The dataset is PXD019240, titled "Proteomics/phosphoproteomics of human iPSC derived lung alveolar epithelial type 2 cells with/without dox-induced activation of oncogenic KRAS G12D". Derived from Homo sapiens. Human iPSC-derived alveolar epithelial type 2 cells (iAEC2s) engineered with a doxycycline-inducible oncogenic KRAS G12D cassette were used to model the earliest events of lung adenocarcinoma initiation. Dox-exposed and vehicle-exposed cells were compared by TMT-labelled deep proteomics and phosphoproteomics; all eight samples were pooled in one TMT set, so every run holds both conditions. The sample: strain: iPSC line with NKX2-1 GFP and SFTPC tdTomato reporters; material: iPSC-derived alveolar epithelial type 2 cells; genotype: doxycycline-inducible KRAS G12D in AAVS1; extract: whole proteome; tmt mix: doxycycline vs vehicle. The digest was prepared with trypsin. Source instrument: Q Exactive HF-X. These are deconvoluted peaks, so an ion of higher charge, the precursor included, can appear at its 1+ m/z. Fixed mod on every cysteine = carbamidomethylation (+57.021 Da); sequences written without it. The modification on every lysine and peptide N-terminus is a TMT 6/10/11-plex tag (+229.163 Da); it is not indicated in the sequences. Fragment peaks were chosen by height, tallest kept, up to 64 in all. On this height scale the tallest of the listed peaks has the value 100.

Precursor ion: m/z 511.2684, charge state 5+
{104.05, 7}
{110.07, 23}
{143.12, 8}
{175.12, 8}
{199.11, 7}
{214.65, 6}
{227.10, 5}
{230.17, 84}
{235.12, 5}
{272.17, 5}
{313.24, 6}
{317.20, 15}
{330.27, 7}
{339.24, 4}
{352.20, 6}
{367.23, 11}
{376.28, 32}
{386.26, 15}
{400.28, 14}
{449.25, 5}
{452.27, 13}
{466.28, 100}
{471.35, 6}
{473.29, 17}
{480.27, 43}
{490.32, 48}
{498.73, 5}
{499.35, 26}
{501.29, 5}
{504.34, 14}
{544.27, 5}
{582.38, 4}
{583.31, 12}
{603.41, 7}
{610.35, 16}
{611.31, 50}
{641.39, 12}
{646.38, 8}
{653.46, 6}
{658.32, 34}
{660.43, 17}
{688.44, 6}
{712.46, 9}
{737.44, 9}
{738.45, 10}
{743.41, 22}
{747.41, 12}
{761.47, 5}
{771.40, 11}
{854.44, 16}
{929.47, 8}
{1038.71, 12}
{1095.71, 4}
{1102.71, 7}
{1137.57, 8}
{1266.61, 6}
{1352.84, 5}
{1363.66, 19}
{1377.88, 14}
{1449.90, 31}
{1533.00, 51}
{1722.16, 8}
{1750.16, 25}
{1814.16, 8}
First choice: SYMIPENEFHHKDPPPR - 0.90
Modifications: only the fixed ones; Molecular formula: C110[13C]8H176N28[15N]2O31S; Precursor error: +0.3 ppm; Bonds covered: 6 of 16; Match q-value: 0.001; Protein: THO complex subunit 2 (THOC2, Q8NI27); Protein positions: 1178-1194; Protein's organism: Homo sapiens; Observed mass: 2551.306 Da; Order not fixed by the main ion series: I4-D13
Matched peaks: immonium M = 104.05, immonium H = 110.07, y1 = 175.12, intact tag = 230.17, y2 = 272.17, b1 = 317.20, y3-NH3 = 352.20, y4-NH3 = 449.25, a2 = 452.27, y4 = 466.28, b2 = 480.27, a3 = 583.31, internal-HKD = 610.35, b3 = 611.31, internal-HHKD = 747.41